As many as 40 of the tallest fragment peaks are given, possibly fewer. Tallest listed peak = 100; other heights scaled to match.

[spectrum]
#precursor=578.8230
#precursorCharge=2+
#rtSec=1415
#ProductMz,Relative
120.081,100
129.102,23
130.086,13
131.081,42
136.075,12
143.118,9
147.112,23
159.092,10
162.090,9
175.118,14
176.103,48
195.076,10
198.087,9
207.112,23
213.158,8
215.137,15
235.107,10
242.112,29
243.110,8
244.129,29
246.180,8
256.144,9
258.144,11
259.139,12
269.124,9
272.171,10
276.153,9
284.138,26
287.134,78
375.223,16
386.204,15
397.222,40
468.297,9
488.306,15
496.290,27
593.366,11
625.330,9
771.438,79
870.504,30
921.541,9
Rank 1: [+57.0215]-TQVPWLVEK, probability 0.70
Measured neutral mass: 1155.631 Da
Marked peaks: y1-18 (129.102), y1-17 (130.086), a1 (131.081), y1 (147.112), imm. W (159.092), internal LV (213.158), internal PW-28 (256.144), y2-18 (258.144), a2 (259.139), b2-18 (269.124), y2 (276.153), internal PW (284.138), b2 (287.134), y3 (375.223), b3 (386.204), internal PWL (397.222), y4 (488.306), internal VPWL (496.290), internal PWLVE (625.330), y6 (771.438), y7 (870.504)

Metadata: organism=Arabidopsis thaliana. The sample: material: anthers; time: flower stage 12-15; extract: immunoprecipitate. Digestion was done with trypsin. The mass spectrometer used was LTQ, with HCD as the fragmentation method.